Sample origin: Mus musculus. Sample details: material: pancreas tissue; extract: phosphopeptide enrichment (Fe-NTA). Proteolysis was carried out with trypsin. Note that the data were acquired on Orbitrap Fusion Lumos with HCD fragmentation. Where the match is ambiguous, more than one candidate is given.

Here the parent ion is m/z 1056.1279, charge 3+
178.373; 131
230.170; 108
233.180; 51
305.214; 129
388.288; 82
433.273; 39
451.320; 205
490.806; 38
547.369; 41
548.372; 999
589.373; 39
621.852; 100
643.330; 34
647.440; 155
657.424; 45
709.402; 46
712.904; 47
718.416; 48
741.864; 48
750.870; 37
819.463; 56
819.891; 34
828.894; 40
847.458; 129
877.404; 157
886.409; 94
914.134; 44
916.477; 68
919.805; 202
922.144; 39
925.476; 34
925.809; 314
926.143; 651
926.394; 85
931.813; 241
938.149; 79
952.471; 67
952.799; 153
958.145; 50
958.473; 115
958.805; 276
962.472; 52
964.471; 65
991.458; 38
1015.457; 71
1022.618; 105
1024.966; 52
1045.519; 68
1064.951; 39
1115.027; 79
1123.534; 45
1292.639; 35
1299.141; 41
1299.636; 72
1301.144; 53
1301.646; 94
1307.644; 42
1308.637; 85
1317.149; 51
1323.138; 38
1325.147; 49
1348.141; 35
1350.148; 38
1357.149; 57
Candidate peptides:
1. (tmtpro)-QK(tmtpro)DFDIS(ph)EQNDS(ph)S(ph)DEEK(tmtpro) | 65%
Peak labels: intact tag at 305.214, b1 at 433.273, y1 at 451.320, b3++ at 490.806, b5++ at 621.852, y3 at 709.402, b7-H3PO4++ at 712.904